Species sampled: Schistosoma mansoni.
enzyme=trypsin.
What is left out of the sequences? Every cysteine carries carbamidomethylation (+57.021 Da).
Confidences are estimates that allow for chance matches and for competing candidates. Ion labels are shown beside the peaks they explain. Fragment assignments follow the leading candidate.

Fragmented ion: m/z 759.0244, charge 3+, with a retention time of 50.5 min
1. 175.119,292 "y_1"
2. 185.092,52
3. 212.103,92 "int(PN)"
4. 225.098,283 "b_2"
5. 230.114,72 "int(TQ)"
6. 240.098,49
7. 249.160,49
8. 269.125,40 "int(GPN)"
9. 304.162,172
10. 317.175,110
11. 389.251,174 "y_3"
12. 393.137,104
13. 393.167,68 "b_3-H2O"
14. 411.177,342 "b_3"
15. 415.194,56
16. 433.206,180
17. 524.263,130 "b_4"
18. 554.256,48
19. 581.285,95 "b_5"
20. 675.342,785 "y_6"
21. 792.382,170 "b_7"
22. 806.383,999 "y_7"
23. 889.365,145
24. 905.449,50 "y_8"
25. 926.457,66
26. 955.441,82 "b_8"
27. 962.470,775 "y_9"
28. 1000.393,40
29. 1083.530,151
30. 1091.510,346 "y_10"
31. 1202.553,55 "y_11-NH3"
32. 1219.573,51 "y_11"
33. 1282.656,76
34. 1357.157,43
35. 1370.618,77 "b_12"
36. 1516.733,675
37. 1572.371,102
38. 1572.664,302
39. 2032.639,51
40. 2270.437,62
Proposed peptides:
  SHWLGPNYTQEGVMGNDITR [99%]
Mods: none
Elemental formula: C98H147N29O32S
Error: +1.1 ppm
Organism: Schistosoma mansoni
Precursor neutral mass: 2274.051 Da